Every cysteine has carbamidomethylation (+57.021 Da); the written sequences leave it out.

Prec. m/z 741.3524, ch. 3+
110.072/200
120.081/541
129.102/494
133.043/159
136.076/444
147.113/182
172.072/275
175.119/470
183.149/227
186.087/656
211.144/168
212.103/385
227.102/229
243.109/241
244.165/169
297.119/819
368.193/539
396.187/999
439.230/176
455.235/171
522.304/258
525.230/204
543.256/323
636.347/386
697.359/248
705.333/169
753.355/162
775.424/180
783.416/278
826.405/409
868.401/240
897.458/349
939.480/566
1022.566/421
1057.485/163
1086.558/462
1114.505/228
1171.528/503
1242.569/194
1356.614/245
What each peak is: 175.119 [y1 +R] | 522.304 [y4 +SFL] | 636.347 [y5 +N] | 783.416 [y6 +F] | 897.458 [y7 +N] | 1057.485 [y8 +C] | 1114.505 [y9 +G] | 1171.528 [y10 +G] | 1242.569 [y11 +A] | 1356.614 [y12 +N] | 172.072 [b2 +NG] | 243.109 [b3 +A] | 753.355 [b8] | 396.187 [b5-NH3] | 525.230 [b6-NH3] | 186.087 [NA internal] | 212.103 [PN internal] | 227.102 [EP internal] | 439.230 [PNIN internal] | 120.081 [immonium F] | 133.043 [immonium C(cam)]
Best match: NGAGLEPNINAGGCNFNSFLR (confident, 99%)
Molecular formula: C94H144N30O31S
Precursor error: +0.9 ppm
Bonds covered: 13 of 20
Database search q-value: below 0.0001
Protein match: Phospholipid phosphatase-related protein type 4 (Plppr4, Q7TME0)
Organism: Mus musculus
Observed mass: 2221.035 Da
Stretches of unproven order: N1-G2, G4-N8, S18-L20

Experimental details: The analysed material came from Mus musculus. Sample details: genotype: wild type; material: forebrain; extract: integral membrane fraction (carbonate-extracted); time: adult. The proteins underwent trypsin digestion.